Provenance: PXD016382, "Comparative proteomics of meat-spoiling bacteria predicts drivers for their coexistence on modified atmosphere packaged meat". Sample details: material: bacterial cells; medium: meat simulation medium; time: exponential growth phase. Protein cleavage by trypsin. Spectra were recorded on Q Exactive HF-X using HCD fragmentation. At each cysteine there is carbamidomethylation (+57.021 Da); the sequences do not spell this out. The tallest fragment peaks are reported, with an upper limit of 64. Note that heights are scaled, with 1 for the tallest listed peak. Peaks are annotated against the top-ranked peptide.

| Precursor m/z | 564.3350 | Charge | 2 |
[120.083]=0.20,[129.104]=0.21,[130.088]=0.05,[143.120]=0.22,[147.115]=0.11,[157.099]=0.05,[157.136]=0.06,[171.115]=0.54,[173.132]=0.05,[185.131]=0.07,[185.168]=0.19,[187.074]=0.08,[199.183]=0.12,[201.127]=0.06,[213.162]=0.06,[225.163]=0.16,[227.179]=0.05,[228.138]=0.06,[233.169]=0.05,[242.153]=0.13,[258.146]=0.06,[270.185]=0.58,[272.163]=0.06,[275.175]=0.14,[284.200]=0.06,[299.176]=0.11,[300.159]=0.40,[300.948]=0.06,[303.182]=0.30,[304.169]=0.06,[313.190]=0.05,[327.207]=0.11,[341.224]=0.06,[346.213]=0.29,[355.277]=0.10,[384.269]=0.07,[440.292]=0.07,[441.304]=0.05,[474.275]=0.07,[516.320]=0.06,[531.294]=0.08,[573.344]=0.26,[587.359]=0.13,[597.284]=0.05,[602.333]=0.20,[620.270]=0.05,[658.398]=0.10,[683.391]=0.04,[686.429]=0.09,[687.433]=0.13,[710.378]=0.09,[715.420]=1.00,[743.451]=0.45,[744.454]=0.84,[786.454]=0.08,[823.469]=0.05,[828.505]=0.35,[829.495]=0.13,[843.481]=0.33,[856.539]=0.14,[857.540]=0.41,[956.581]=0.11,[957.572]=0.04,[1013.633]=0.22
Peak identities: 147.12 y1+ +K | 275.18 y3+ +GA | 346.21 y4+ +A | 474.28 y5+ +Q | 587.36 y6+ +L | 658.40 y7+ +A | 715.42 y8+ +G | 828.51 y9+ +L | 187.07 b2+ +AD | 300.16 b3+ +I | 129.10 y1-H2O+ | 130.09 y1-NH3+ | 201.13 y2-NH3+ | 258.15 y3-NH3+ | 272.16 a3+ | 242.15 internal-LGA | 284.20 internal-ILG | 313.19 internal-ALQ
Peptide call: ADILGALQAGAK, probability 99%
Chemical formula: C49H86N14O16
Calculated mass: 1126.6346 Da
Intensity explained: 31%
Backbone bonds with an ion: 9 of 11
Precursor neutral mass: 1126.655 Da
Residues whose order the peaks leave open: A1-D2, G10-A11
Probable second peptide in the scan: IGVIGLGGIAQK (2+), giving 171.12 b2+ | 270.19 b3+ | 440.29 b5+ | 516.32 y5+ | 573.34 y6+ | 686.43 y7+ | 743.45 y8+ | 856.54 y9+